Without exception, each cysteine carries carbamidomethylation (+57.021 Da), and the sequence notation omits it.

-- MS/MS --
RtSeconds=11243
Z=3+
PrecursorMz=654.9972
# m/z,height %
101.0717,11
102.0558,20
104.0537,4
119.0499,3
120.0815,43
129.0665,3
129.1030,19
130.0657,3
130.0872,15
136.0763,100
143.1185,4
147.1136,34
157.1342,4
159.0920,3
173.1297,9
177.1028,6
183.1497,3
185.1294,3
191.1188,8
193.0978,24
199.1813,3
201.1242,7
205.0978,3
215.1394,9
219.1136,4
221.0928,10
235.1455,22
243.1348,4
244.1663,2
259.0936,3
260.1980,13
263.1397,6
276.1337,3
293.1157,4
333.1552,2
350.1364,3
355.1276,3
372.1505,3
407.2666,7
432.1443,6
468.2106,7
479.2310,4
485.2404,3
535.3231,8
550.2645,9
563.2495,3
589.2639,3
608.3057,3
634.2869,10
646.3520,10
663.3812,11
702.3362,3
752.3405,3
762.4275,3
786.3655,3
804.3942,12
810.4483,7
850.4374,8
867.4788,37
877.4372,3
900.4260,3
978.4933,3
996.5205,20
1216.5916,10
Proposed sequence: YVQGDAIGYEGFQQFLK
Confidence in the match: 99%
Could also be: n/a
PTMs: none
Chemical formula: C92H131N21O27
Precursor error: +8.9 ppm
Explained intensity: 78%
Protein: Diacylglycerol kinase alpha (DGKA, P23743)
Species: Homo sapiens
Order taken from the database: Y1-V2, Q3-D5
Peak labels: immonium Q at 101.0717 | immonium E at 102.0558 | immonium F at 120.0815 | y1-18 at 129.1030 | y1-17 at 130.0872 | immonium Y at 136.0763 | y1 at 147.1136 | int(AI-28) at 157.1342 | int(GF-28) at 177.1028 | int(AI) at 185.1294 | int(GY-28) at 193.0978 | int(GF) at 205.0978 | int(GY) at 221.0928 | a2 at 235.1455 | y2 at 260.1980 | b2 at 263.1397 | int(FQ) at 276.1337 | int(YE) at 293.1157 | int(GFQ) at 333.1552 | int(GYE) at 350.1364 | int(QGDA) at 372.1505 | y3 at 407.2666 | y4 at 535.3231 | b5 at 563.2495 | b6 at 634.2869 | y5-17 at 646.3520 | y5 at 663.3812 | b8 at 804.3942 | y6 at 810.4483 | y7 at 867.4788 | y8 at 996.5205 | y10 at 1216.5916

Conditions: The origin of the sample is Homo sapiens. The sample: material: colorectal tissue, microdissected cells (FFPE); clinical group: adenoma. Proteolysis: trypsin. The spectra were recorded with HCD fragmentation.